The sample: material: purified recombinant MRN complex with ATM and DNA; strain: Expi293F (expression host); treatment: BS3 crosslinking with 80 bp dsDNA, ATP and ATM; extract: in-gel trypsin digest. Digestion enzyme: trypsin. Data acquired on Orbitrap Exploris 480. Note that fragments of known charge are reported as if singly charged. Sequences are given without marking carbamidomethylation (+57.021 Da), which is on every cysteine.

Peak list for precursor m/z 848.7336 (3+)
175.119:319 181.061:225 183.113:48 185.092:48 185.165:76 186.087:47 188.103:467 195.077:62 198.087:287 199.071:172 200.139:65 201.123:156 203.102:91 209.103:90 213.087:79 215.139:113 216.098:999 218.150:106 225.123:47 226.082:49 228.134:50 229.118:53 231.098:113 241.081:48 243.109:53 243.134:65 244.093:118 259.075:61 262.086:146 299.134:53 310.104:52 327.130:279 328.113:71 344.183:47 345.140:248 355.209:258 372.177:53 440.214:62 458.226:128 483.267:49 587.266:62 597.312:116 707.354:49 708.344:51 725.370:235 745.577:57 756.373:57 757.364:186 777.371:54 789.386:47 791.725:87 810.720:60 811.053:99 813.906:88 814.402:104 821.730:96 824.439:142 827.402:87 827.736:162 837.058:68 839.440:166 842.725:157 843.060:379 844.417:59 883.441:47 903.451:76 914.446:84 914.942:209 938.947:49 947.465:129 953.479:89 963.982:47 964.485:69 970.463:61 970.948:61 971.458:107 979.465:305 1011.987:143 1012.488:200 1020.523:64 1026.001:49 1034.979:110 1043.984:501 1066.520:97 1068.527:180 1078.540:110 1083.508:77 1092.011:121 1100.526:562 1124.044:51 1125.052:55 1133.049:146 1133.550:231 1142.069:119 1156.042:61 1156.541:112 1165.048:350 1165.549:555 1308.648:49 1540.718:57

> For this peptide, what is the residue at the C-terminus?
Lysine [K].

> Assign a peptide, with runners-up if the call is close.
NTELEEW(ox)LRQEM(ox)EVQNQHAK (0.90)

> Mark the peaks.
216.098 (b2), 1100.526 (y9), 1165.549 (y18 2+ iso1), 1043.984 (y16 2+), 188.103 (a2), 843.060 (p-NH3 3+), 1165.048 (y18 2+), 979.465 (y15 2+), 198.087 (b2-H2O), 327.130 (b3-H2O), 355.209 (y3), 345.140 (b3), 725.370 (y6), 1133.550 (y18-CH4SO 2+ iso1), 914.942 (y14 2+), 1012.488 (y16-CH4SO 2+ iso1), 757.364 (y12 2+), 199.071 (b2-NH3), 827.736 (p-CH4SO 3+ iso1), 842.725 (p-H2O 3+), 201.123 (y2-NH3), 1133.049 (y18-CH4SO 2+), 1011.987 (y16-CH4SO 2+), 824.439 (y7), 947.465 (y15-CH4SO 2+), 458.226 (b4), 1092.011 (y17-NH3 2+), 597.312 (y5), 231.098 (internal TE), 215.139 (internal EL-CO), 1156.541 (y18-NH3 2+), 1034.979 (y16-H2O 2+), 971.458 (y15-NH3 2+ iso1), 218.150 (y2), 814.402 (y13 2+ iso1), 811.053 (y19 3+ iso1), 203.102 (internal TE-CO), 209.103 (internal HA), 953.479 (y8), 813.906 (y13 2+), 827.402 (p-CH4SO 3+), 213.087 (internal TE-H2O), 328.113 (b3-NH3), 200.139 (y2-H2O), 243.134 (internal EL), 587.266 (b5), 440.214 (b4-H2O), 1156.042 (y18-H2O 2+), 970.463 (y15-H2O 2+), 970.948 (y15-NH3 2+), 810.720 (y19 3+), 372.177 (internal ELE), 229.118 (internal EV), 243.109 (internal QN), 708.344 (y6-NH3), 228.134 (internal VQ), 483.267 (y4), 225.123 (internal EL-H2O), 344.183 (internal TEL)